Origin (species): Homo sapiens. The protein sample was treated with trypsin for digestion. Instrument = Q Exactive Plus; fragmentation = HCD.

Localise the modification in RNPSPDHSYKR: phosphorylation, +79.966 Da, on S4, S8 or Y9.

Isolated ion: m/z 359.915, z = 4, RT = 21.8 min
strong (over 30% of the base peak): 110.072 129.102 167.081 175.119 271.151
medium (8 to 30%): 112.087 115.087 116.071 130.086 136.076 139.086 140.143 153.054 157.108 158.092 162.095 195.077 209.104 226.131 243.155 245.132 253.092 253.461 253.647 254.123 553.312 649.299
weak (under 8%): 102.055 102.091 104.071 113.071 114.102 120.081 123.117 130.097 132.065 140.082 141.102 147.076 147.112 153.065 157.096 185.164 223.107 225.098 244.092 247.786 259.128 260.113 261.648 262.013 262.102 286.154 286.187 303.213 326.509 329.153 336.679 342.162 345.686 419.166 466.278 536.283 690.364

S4 fits y5²⁺ at 345.686, y4 at 553.312 and y5 at 690.364; the alternative, S8, fails to. For y5²⁺ at 345.686, y3 at 466.278 and y4 at 553.312, S4 gives a match and placement on Y9 gives none. The site is S4, that is, RNPS[Phospho]PDHSYKR.

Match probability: 99%
Interpreted peaks: 110.072 = immonium H, 112.087 = immonium R-NH3, 136.076 = immonium Y, 157.108 = y1-H2O, 158.092 = y1-NH3, 175.119 = y1, 225.098 = int(HS), 243.155 = a2, 253.092 = int(DH), 254.123 = b2-NH3, 271.151 = b2, 286.187 = y2-NH3, 303.213 = y2, 336.679 = y5-H2O²⁺, 345.686 = y5²⁺, 466.278 = y3, 536.283 = y4-NH3, 553.312 = y4, 649.299 = b6-H3PO4, 690.364 = y5